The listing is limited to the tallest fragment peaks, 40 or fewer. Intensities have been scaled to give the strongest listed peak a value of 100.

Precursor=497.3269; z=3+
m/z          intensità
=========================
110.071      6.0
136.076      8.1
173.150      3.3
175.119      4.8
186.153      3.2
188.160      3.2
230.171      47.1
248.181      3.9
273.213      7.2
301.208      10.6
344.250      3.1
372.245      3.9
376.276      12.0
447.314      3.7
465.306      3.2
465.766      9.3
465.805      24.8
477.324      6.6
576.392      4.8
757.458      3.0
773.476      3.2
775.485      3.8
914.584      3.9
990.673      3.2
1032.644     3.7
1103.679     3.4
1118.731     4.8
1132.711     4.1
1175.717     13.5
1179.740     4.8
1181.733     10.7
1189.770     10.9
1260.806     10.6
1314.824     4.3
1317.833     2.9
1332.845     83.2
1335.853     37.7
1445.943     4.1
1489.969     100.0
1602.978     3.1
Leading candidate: (tmt)-AAGAGK(tmt)VTK(tmt)
Estimated probability: 90%
PTMs: a TMT 6/10/11-plex tag on the N-terminus, a TMT 6/10/11-plex tag on K6 and a TMT 6/10/11-plex tag on K9 | Error: -0.5 ppm | Matched intensity: 45% | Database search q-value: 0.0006
Peak assignments: 230.171 [cleaved tag]; 273.213 [a1]; 301.208 [b1]; 344.250 [a2]; 372.245 [b2]; 376.276 [y1]; 477.324 [y2]; 576.392 [y3]; 914.584 [b6]; 990.673 [y5]; 1118.731 [y7]; 1189.770 [y8]; 1489.969 [precursor]

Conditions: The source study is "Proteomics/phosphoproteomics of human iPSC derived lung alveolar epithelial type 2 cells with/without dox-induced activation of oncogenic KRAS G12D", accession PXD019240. The biological source of the sample is Homo sapiens. Conditions of this sample: strain: iPSC line with NKX2-1 GFP and SFTPC tdTomato reporters; material: iPSC-derived alveolar epithelial type 2 cells; genotype: doxycycline-inducible KRAS G12D in AAVS1; extract: whole proteome; tmt mix: doxycycline vs vehicle. The peptides result from digestion with trypsin. Tandem mass spectra were obtained on Q Exactive HF-X. Multiply charged fragments may be listed at their singly charged m/z, since the data were charge-deconvoluted.